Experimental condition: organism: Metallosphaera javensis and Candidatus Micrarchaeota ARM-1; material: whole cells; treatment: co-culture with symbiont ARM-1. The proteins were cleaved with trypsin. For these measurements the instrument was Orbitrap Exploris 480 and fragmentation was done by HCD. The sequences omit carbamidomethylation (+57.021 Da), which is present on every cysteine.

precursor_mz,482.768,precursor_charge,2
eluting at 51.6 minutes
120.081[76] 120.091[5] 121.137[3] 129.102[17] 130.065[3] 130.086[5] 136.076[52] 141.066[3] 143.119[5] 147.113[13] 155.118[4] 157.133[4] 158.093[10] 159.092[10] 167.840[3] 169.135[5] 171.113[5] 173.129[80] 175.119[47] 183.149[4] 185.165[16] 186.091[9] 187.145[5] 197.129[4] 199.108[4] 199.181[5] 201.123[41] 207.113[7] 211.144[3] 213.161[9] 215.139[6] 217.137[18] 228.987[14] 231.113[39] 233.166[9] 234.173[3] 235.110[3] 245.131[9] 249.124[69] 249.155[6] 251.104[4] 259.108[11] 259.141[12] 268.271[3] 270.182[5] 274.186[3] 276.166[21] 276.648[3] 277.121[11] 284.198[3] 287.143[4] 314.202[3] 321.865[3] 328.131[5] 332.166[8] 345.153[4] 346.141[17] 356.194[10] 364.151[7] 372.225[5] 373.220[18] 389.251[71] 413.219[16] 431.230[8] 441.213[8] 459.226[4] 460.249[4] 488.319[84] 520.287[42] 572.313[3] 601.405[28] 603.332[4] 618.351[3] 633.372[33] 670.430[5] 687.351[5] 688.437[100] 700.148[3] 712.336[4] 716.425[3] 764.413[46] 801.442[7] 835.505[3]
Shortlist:
#1 SLMIFPTR - 99%
Modifications: none; Molecular formula: C44H73N11O11S; Order not shown by the fragments: S1-L2
Fragment assignments: a2+ (173.129) | imm. F (120.081) | y1+ (175.119) | y6+ (764.413) | y4+ (520.287) | b2+ (201.123) | y5+ (633.372) | y2+ (276.166) | y3+ (373.220) | y2-NH3+ (259.141) | y3-NH3+ (356.194) | y1-NH3+ (158.093) | b3+ (332.166)